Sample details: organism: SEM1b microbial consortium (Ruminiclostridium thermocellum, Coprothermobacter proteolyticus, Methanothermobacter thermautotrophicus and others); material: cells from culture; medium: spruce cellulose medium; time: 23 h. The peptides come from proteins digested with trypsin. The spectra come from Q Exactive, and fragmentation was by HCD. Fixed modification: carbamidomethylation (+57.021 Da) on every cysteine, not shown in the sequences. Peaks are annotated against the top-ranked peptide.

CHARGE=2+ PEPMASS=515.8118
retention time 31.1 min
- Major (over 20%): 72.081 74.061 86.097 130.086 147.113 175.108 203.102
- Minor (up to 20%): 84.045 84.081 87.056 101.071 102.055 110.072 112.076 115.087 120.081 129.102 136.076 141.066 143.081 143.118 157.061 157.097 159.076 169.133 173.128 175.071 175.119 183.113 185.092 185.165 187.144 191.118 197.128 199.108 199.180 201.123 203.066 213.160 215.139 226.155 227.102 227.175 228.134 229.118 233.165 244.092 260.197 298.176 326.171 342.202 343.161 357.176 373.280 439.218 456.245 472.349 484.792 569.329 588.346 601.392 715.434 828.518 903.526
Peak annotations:
m/z 86.097: L/I immonium
m/z 130.086: y1-NH3
m/z 175.108: a2
m/z 72.081: V immonium
m/z 203.102: b2
m/z 147.113: y1
m/z 74.061: a1
m/z 129.102: y1-H2O
m/z 715.434: y6
m/z 828.518: y7
m/z 84.081: K-NH3 immonium
m/z 185.092: b2-H2O
m/z 187.144: internal TL-CO
m/z 456.245: internal LNEV
m/z 343.161: internal NEV
m/z 84.045: E-H2O immonium
m/z 260.197: y2
m/z 373.280: y3
m/z 185.165: internal VL-CO
m/z 244.092: internal NE
m/z 215.139: internal TL
m/z 102.055: E immonium
m/z 199.180: internal LI-CO
m/z 357.176: internal LNE
m/z 201.123: internal EV-CO
m/z 228.134: internal LN
m/z 472.349: y4
m/z 298.176: b3-H2O
m/z 601.392: y5
m/z 87.056: N immonium
m/z 213.160: internal VL
m/z 227.175: internal LI
m/z 197.128: internal TL-H2O
m/z 229.118: internal EV
m/z 342.202: internal EVL
Ranked matches:
#1 TTLNEVLIK	99%
Theoretical neutral mass: 1029.6070 Da
Error: +2.0 ppm
Share of listed intensity explained: 78%
Organism: Acetivibrio thermocellus
Order taken from the database: none